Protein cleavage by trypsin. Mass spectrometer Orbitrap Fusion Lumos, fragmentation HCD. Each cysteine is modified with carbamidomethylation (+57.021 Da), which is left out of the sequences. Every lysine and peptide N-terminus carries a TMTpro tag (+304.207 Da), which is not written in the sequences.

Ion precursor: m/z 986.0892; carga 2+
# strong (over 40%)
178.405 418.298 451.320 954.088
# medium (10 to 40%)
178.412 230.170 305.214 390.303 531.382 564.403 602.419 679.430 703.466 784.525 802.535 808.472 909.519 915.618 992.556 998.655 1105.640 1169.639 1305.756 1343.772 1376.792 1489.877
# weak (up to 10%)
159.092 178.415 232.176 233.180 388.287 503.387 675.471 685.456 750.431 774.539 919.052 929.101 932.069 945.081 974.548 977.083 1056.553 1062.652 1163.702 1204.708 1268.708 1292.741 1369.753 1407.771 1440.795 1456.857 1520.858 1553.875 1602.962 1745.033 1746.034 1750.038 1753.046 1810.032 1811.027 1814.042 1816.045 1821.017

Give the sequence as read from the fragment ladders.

The precursor has m/z 986.0892 and charge 2+, which gives a neutral mass of 1970.164 Da.

Beginning at water plus a proton (19.018), read the y ions from the C-terminus:
y1 451.320: +432.302 = K(+304.21)
y2 564.403: +113.083 = L/I
y3 679.430: +115.027 = D
y4 808.472: +129.042 = E
y5 909.519: +101.047 = T
y6 1056.553: +147.034 = M(+15.99)
y7 1169.639: +113.086 = L/I
y8 1268.708: +99.069 = V
y9 1369.753: +101.045 = T
y10 1440.795: +71.042 = A
y11 1553.875: +113.080 = L/I
Whole peptide (MH+) minus the last y ion: 417.30 = L/I with the terminal +304.21

b ladder, starting at 1.007 for a proton, read from the N-terminus:
b1 418.298: +417.291 = L/I with the terminal +304.21
b2 531.382: +113.084 = L/I
b3 602.419: +71.037 = A
b4 703.466: +101.047 = T
b5 802.535: +99.069 = V
b6 915.618: +113.083 = L/I
b7 1062.652: +147.034 = M(+15.99)
b8 1163.702: +101.050 = T
b9 1292.741: +129.039 = E
b10 1407.771: +115.030 = D
b11 1520.858: +113.087 = L/I
End of the b ladder to MH+ - H2O: 432.30 = K(+304.21)

The peptide that matches is IIATVLM[Oxidation]TEDIK, with a calculated mass of 1970.162 Da. Telling L from I takes more than these masses.

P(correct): 0.99
Ions assigned:
305.214	intact tag
390.303	a1
418.298	b1
451.320	y1
503.387	a2
531.382	b2
564.403	y2
602.419	b3
675.471	a4
679.430	y3
685.456	b4-H2O
703.466	b4
774.539	a5
784.525	b5-H2O
802.535	b5
808.472	y4
909.519	y5
915.618	b6
954.088	parent-CH4SO++
977.083	parent-H2O++
992.556	y6-CH4SO
998.655	b7-CH4SO
1056.553	y6
1062.652	b7
1105.640	y7-CH4SO
1163.702	b8
1169.639	y7
1204.708	y8-CH4SO
1268.708	y8
1292.741	b9
1305.756	y9-CH4SO
1343.772	b10-CH4SO
1369.753	y9
1376.792	y10-CH4SO
1407.771	b10
1440.795	y10
1456.857	b11-CH4SO
1489.877	y11-CH4SO
1520.858	b11
1553.875	y11